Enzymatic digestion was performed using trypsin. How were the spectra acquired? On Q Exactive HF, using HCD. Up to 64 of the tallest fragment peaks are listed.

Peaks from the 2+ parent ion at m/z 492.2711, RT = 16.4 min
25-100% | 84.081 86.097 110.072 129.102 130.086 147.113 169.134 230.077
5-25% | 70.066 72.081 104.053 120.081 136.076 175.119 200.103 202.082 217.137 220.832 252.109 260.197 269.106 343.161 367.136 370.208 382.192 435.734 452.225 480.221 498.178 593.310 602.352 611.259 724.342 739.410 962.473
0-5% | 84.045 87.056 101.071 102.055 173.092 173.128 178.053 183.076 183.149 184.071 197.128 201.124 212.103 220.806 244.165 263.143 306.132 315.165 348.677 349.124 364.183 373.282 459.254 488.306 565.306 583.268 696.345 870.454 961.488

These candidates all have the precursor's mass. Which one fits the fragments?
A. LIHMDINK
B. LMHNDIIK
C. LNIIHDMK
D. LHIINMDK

B, namely LMHNDIIK. Number of matched b and y ions: 3 for A, 13 for B, 3 for C and 3 for D.

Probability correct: 0.99
Assignments: immonium L/I (86.097), immonium H (110.072), y1 (147.113), int(ND) (230.077), y1-17 (130.086), immonium K-17 (84.081), y1-18 (129.102), y6^2 (370.208), a2 (217.137), int(HND) (367.136), b5 (611.259), int(HNDI) (480.221), int(NDI) (343.161), y6 (739.410), y5 (602.352), y2 (260.197), immonium M (104.053), int(HN) (252.109), y7^2 (435.734), int(MHND) (498.178), b6 (724.342), b3 (382.192), int(ND-28) (202.082), int(MH) (269.106), y3 (373.282), y7 (870.454), immonium N (87.056), a6 (696.345), y4 (488.306), a5 (583.268), b5^2 (306.132), b3-18 (364.183)